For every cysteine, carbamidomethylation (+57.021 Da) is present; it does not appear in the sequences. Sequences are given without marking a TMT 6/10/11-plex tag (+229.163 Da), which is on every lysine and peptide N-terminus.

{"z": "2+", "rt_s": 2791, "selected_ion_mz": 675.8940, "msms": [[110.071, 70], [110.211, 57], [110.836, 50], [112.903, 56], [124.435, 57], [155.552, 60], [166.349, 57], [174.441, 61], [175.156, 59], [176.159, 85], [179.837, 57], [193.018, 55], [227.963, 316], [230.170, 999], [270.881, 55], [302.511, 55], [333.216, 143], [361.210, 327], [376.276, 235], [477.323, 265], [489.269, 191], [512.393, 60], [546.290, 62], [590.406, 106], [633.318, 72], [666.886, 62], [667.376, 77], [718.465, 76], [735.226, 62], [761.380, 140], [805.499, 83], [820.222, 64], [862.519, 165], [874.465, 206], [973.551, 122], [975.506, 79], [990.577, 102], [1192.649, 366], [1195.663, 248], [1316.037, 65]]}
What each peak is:
  376.276 y1
  477.323 y2
  590.406 y3
  718.465 y4
  805.499 y5
  862.519 y6
  990.577 y7
  361.210 b1
  489.269 b2
  546.290 b3
  633.318 b4
  761.380 b5
  874.465 b6
  975.506 b7
  973.551 y7-NH3
  333.216 a1
  666.886 prec-H2O²⁺
  667.376 prec-NH3²⁺
  230.170 tag ion
Call: MQGSQLTK (confidence 99%)
Modified residues: only the fixed ones
Error: -0.6 ppm
Explained intensity: 64%
Backbone bonds with an ion: 7 of 7
Measured neutral mass: 1349.773 Da

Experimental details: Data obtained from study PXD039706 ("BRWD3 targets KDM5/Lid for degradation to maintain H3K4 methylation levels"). The biological material was derived from Drosophila melanogaster. 18-24 h embryos lysed in NP40 buffer; anti-HA magnetic bead IP; methanol/chloroform precipitation, trypsin digestion, TMT10plex labelling, pooled; MudPIT (C18/SCX) nanoLC-MS/MS with data-dependent HCD on Orbitrap. Sample details: material: embryos; time: 18-24 h after egg laying; extract: anti-HA immunoprecipitation; mixed conditions: BRWD3-HA IP and Oregon-R control IP, 3 replicates each. Enzyme: trypsin. Precursors were fragmented using HCD; instrument: Orbitrap Fusion.